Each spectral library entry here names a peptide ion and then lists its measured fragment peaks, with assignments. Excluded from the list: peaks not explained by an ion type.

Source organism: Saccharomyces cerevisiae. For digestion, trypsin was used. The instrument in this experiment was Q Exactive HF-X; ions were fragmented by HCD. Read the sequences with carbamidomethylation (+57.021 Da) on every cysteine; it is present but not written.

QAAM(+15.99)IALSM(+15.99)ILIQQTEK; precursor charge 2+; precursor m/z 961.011
200.103 22 b2
271.140 31 b3
290.116 13 int. AAM(+15.99)
332.163 23 int. AM(+15.99)I
377.201 21 y3
400.164 21 b4-H2O
401.149 100 b4-NH3
418.175 36 b4
503.264 11 a5
505.263 29 y4
514.235 34 b5-NH3
531.263 23 b5
585.269 43 b6-NH3
615.305 17 y5-H2O
616.289 15 y5-NH3
633.315 47 y5
698.348 17 b7-NH3
746.398 38 y6
859.487 49 y7
951.990 26 prec-H2O(2+)
972.570 16 y8
1142.636 28 y10-CH4SO
1206.634 62 y10
1319.716 44 y11
1390.760 65 y12
1503.834 23 y13
Confidence in the match: high

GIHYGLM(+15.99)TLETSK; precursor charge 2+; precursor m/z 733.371
110.072 93 imm(H)
129.102 25 y1-H2O
136.076 42 imm(Y)
143.118 15 a2
147.113 26 y1
234.144 30 y2
290.163 30 b3-H2O
308.171 100 b3
335.193 17 y3
443.239 12 a4
471.236 13 b4
616.323 17 y11-CH4SO(2+)
616.823 23 y11-CH4SO(2+) 13C
648.323 42 y11(2+)
701.373 36 prec-CH4SO(2+)
931.514 29 y9-CH4SO
995.502 24 y9
1158.576 32 y10
Confidence in the match: high